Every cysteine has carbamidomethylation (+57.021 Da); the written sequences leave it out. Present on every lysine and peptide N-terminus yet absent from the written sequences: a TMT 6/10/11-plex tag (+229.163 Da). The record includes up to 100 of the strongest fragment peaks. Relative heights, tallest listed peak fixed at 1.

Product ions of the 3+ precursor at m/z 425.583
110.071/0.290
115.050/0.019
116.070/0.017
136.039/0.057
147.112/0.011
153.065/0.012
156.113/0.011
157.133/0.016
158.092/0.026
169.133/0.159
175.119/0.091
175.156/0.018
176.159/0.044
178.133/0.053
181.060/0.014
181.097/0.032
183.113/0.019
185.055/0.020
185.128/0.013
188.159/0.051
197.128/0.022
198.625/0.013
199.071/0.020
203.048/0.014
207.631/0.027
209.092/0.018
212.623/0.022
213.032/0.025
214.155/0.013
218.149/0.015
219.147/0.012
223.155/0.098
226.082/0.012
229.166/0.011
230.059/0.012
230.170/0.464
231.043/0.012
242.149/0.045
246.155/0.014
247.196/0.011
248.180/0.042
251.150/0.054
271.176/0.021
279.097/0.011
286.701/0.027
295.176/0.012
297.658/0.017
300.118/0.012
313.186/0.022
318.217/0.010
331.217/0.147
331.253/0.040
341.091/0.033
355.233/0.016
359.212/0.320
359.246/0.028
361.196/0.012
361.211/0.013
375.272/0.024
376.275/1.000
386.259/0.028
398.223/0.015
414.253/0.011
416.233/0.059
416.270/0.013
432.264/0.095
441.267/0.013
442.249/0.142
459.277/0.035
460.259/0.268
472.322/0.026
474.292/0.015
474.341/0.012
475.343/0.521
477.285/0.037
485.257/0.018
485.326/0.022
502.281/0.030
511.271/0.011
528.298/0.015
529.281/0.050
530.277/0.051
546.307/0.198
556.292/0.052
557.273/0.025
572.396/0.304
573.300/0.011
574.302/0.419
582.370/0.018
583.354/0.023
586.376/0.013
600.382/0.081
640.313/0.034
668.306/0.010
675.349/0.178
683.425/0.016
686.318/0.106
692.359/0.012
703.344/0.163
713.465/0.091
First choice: ETNEPVK [98%]
Molecular formula: C50[13C]8H97N11[15N]2O18 | Share of listed intensity explained: 67% | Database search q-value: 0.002 | From protein: X-ray repair cross-complementing protein 6 (XRCC6, P12956)
Identified fragments:
169.133 → int PV-28
197.128 → int PV
230.170 → cleaved tag
286.701 → y3(2+)
331.217 → a1
359.212 → b1
359.246 → y1-17
376.275 → y1
432.264 → a2
442.249 → b2-18
460.259 → b2
475.343 → y2
546.307 → a3
556.292 → b3-18
557.273 → b3-17
572.396 → y3
574.302 → b3
675.349 → a4
683.425 → y4-18
686.318 → b4-17
703.344 → b4

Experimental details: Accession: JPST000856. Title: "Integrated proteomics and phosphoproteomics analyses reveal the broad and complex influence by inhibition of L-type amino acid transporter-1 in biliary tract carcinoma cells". Sample from Homo sapiens. Conditions of this sample: strain: KKU-100; material: biliary tract cancer cells; extract: whole proteome. The digestion used trypsin. What were the spectra measured on? Q Exactive.